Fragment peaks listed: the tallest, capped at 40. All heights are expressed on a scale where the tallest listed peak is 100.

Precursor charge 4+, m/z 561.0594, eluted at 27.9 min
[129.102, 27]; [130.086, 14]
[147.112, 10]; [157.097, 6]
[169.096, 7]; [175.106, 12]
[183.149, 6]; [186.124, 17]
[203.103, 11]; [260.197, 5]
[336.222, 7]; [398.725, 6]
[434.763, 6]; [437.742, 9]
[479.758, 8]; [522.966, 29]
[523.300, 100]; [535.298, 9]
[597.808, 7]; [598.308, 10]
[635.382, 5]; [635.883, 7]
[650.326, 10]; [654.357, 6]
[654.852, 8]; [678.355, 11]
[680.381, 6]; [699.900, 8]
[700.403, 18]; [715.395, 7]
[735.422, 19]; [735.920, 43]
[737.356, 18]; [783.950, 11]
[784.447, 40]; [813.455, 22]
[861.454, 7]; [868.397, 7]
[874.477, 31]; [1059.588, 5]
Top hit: TTLDGKPVAEAVGKPVGFLEGR
Assignment confidence: probable
Calculated monoisotopic mass: 2240.2165 Da
Error: -3.6 ppm
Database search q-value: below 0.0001
Species: Akkermansia muciniphila
Neutral mass: 2240.208 Da
Order taken from the database: L3-K6, P7-V8, A9-V12, G13-K14, P15-V16, G17-R22
Peak assignments:
ion	m/z
y6	678.355
y8	874.477
y8^2	437.742
y10	1059.588
y14^2	715.395
y16^2	813.455
y20^3	680.381
b2	203.103
a2	175.106
Another precursor seems to contribute: KRGPFLNMSDFVNR (3+, m/z 560.96): y4 535.298, y5 650.326, y6 737.356, y7 868.397

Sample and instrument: The biological source of the sample is Akkermansia muciniphila ATCC BAA-835. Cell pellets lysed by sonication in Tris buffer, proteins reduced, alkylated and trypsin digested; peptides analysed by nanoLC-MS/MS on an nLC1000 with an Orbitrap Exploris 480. Recorded for this sample: strain: MucT (ATCC BAA-835); material: cells; medium: basal medium; treatment: vehicle control; time: 21 h. Digest: trypsin. The mass spectrometer used was Orbitrap Exploris 480, with HCD as the fragmentation method.